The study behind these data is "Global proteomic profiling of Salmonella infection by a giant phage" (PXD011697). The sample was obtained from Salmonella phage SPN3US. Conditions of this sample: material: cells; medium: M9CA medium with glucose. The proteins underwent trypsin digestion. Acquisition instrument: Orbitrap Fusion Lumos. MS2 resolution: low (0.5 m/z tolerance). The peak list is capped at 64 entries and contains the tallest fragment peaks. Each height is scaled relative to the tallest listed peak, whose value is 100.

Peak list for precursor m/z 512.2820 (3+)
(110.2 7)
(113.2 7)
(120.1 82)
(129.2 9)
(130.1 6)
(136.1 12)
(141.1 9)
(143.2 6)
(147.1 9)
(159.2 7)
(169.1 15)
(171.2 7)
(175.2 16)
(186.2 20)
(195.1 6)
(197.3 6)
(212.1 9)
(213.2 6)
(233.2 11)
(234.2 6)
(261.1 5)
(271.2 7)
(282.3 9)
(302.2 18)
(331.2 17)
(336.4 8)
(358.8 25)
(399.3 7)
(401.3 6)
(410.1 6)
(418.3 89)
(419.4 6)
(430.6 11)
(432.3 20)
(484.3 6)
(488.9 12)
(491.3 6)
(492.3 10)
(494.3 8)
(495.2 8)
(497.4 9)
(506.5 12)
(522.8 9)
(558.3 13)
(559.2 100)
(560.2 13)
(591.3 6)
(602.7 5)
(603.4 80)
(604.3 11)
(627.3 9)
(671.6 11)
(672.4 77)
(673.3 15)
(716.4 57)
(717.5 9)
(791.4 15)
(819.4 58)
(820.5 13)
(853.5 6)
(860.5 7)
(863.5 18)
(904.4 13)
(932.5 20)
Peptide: REGTDLFLK(cam)SGVR
Conf.: fairly confident
Modified residues: carbamidomethylation on K9; Formula: C66H111N21O21; Precursor error: -1.4 ppm; Intensity explained: 69%; Observed mass: 1533.824 Da; Residues the ladder does not order: R1-D5, G11-V12
Fragment matches:
mz,ion
120.1,immonium F
129.2,a1
175.2,y1
302.2,y5++
331.2,y3
358.8,y6++
418.3,y4
419.4,y4 M+1
432.3,y7++
488.9,y8++
506.5,precursor-H2O+++
559.2,b5
560.2,b5 M+1
603.4,y5
604.3,y5 M+1
672.4,b6
673.3,b6 M+1
716.4,y6
717.5,y6 M+1
819.4,b7
820.5,b7 M+1
863.5,y7
932.5,b8